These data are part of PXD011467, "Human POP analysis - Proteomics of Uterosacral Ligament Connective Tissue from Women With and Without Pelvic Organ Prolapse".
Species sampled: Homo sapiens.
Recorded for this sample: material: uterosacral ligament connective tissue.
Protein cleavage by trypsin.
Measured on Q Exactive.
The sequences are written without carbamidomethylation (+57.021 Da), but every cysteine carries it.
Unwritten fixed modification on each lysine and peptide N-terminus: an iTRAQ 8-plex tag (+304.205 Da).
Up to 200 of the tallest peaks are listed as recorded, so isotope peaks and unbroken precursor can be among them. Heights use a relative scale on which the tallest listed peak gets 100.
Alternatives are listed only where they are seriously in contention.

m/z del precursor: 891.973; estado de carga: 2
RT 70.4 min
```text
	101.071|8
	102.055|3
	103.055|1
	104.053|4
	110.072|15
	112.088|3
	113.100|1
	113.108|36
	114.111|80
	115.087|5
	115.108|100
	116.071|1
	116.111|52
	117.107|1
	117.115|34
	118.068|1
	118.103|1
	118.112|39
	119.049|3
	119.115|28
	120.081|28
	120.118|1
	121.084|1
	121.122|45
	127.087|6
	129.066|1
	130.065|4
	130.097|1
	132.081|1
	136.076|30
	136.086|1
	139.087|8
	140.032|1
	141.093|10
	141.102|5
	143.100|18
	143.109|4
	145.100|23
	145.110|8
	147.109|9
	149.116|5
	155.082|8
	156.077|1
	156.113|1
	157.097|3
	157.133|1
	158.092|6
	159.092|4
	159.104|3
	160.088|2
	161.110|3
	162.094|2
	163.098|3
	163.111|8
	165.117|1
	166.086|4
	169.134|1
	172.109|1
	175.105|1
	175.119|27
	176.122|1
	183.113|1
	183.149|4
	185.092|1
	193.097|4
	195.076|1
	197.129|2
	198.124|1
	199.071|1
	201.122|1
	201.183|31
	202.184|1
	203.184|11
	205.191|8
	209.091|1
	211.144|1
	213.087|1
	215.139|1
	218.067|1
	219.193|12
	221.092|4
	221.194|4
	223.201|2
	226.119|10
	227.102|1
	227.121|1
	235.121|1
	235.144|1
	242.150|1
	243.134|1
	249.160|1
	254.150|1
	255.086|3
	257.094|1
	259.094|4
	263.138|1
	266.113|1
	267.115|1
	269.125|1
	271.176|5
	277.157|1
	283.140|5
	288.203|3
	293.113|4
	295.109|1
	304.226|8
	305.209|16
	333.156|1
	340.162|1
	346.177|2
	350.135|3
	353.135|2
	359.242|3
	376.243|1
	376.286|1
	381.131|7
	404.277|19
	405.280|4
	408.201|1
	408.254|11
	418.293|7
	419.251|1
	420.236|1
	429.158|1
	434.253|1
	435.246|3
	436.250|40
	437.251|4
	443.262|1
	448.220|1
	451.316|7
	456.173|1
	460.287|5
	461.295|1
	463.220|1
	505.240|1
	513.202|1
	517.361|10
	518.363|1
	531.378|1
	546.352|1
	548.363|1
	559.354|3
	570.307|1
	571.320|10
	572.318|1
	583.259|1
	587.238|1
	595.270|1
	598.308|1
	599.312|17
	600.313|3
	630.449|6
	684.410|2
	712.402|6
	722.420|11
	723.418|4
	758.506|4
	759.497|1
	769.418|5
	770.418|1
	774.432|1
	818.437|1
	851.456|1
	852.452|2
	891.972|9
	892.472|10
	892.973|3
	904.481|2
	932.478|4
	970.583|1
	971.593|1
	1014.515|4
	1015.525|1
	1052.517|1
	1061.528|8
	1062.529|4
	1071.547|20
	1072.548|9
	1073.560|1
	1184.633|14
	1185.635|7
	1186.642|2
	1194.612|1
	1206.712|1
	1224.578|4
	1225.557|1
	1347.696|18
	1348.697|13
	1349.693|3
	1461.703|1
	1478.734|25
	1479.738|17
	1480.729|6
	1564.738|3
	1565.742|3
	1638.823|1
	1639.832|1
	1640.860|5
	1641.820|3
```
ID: MYLGYEYVTAIR
P(correct): 99%
Modifications: only the fixed ones; Theoretical neutral mass: 1781.9329 Da; Explained intensity: 58%; Cleavages seen: 11 of 11; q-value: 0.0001; From protein: Serotransferrin (TF, P02787); Protein positions: 332-343
Fragment annotation:
ion	m/z
y1	175.119
y2	288.203
y3	359.242
y4	460.287
y5	559.354
y6	722.420
y7	851.456
y8	1014.515
y9	1071.547
y10	1184.633
y11	1347.696
b1	436.250
b2	599.312
b3	712.402
b4	769.418
b5	932.478
b6	1061.528
b7	1224.578
y1-NH3	158.092
y2-NH3	271.176
y4-NH3	443.262
a1	408.254
a2	571.320
a3	684.410
prec++	891.972
internal GYE	350.135
internal YEY	456.173
internal LGYE	463.220
immonium E	102.055
immonium M	104.053
immonium R-NH3	112.088
immonium Y	136.076
reporter	113.108
reporter	114.111
reporter	115.108
reporter	116.111
reporter	117.107
reporter	117.115
reporter	118.103
reporter	118.112
reporter	119.115
reporter	120.118
reporter	121.122
y1 M+1	176.122
b1 M+1	437.251
y4 M+1	461.295
b2 M+1	600.313
y6 M+1	723.418
b4 M+1	770.418
prec++ M+1	892.472
prec++ M+2	892.973
y8 M+1	1015.525
b6 M+1	1062.529
y9 M+1	1072.548
y9 M+2	1073.560
y10 M+1	1185.635
y10 M+2	1186.642
y11 M+1	1348.697
y11 M+2	1349.693